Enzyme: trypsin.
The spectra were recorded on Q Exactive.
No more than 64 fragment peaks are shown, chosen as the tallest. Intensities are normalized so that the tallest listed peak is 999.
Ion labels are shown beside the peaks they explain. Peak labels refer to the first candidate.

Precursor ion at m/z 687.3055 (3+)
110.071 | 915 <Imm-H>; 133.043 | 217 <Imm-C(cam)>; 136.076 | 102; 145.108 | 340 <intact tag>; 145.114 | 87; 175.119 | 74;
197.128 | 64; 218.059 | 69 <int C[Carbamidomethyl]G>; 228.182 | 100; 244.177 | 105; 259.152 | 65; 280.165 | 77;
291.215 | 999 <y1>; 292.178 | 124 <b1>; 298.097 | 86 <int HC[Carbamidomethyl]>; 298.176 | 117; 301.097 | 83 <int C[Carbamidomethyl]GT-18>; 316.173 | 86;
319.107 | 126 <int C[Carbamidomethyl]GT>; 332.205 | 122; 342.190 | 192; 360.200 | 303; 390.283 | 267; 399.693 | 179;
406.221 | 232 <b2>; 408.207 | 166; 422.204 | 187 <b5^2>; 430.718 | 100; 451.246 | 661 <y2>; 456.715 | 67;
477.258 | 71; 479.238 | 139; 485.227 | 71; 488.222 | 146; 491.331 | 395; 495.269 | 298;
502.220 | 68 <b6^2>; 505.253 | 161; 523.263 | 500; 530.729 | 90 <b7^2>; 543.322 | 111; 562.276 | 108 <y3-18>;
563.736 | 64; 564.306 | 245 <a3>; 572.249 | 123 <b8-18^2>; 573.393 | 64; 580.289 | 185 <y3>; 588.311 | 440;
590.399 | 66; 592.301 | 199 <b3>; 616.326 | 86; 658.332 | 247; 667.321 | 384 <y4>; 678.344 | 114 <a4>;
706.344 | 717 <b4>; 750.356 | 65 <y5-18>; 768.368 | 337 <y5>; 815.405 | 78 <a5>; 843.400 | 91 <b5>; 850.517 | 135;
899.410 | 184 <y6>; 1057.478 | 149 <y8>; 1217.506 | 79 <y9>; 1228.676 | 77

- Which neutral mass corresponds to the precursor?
  (m/z − 1.00728) × 3 = 2058.895 Da.

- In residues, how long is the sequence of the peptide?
  Residue count: 14.

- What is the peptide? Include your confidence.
  [iTRAQ4plex]-FNWNHC[Carbamidomethyl]GTMTSEC[Carbamidomethyl]K[iTRAQ4plex]
Match confidence: secure
Not ruled out: n/a

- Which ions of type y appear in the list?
  y1, y2, y3, y4, y5, y6, y8 and y9.

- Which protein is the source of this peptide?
  Folate receptor alpha (Folr1, P35846), residues 82 to 95.

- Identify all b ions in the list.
  b1, b2, b3, b4, b5, b6 and b7.